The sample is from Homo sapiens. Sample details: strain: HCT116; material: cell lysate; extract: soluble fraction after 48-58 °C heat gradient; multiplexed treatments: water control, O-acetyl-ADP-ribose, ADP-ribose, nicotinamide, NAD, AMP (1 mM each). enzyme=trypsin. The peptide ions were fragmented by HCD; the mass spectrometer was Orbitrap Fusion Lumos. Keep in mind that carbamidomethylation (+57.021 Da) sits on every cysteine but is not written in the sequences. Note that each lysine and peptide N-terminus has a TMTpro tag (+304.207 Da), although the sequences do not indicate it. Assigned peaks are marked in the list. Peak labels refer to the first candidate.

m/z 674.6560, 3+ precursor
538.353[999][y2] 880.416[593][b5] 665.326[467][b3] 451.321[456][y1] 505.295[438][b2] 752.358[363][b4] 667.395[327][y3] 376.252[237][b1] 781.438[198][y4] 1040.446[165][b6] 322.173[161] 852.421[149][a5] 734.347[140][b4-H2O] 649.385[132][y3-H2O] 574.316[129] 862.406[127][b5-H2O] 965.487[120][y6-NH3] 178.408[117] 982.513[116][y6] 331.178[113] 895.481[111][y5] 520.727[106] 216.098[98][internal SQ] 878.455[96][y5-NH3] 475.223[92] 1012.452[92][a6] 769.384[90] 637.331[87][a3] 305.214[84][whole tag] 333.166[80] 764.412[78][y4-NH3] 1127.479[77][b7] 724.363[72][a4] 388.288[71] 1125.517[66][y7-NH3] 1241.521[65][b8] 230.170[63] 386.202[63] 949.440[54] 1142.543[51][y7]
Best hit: AECSQCSNNESK - 0.99
Modified residues: only the fixed ones; Error: +1.1 ppm; Bond coverage: 11 of 11; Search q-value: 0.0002; Protein: MORC family CW-type zinc finger protein 3 (MORC3, Q14149); Precursor neutral mass: 2020.946 Da; Order taken from the database: none